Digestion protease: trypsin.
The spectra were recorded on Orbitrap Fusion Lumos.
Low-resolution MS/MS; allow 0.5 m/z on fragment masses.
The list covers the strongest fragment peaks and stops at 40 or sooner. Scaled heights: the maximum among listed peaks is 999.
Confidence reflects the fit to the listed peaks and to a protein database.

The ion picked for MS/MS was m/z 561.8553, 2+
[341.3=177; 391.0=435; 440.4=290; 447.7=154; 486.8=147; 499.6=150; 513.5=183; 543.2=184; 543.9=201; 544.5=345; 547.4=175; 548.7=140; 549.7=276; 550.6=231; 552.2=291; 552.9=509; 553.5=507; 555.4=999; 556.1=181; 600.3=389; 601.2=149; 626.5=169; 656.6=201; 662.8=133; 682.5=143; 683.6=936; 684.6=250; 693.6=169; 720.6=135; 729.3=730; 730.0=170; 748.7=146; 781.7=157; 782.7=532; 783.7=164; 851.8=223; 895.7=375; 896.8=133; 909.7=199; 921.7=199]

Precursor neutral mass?
1121.696 Da, where the mass equals 2 times (m/z − 1.00728).

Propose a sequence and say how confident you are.
INLVGIQLPR
Chance of being right: 99%
Could also be: none close

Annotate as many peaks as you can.
513.5 y4
626.5 y5
683.6 y6
782.7 y7
895.7 y8
341.3 b3
440.4 b4
851.8 b8
720.6 b7-H2O
552.9 p-H2O++
684.6 y6 isotope
783.7 y7 isotope
896.8 y8 isotope

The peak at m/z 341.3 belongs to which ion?
What appears at m/z 341.3 is b3, namely the first 3 residues (INL), charge 1+.

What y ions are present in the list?
y4, y5, y6, y7 and y8.